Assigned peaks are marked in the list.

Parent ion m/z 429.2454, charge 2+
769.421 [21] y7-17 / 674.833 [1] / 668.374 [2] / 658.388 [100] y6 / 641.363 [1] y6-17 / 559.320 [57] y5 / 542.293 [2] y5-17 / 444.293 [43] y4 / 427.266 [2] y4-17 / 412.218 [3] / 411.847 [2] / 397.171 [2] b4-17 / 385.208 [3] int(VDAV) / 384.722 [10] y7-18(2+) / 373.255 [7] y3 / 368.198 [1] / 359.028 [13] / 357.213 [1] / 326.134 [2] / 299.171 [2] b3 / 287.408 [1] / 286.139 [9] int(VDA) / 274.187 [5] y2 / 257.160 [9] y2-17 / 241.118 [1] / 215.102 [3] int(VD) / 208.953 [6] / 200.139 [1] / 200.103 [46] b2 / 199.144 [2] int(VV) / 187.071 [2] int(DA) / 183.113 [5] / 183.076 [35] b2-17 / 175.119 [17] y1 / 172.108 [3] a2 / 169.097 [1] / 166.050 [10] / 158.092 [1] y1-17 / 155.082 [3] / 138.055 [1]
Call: AQVDAVVR - almost certain, 99%
PTMs: none; Theoretical neutral mass: 856.4767 Da

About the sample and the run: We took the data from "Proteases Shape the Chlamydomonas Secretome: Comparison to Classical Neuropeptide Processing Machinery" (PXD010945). The sample comes from Chlamydomonas reinhardtii. Sample details: material: soluble secretome of mating gametes; extract: SDS-PAGE gel slice, tryptic digest. Cleavage enzyme: trypsin. Instrument of acquisition: Orbitrap Fusion.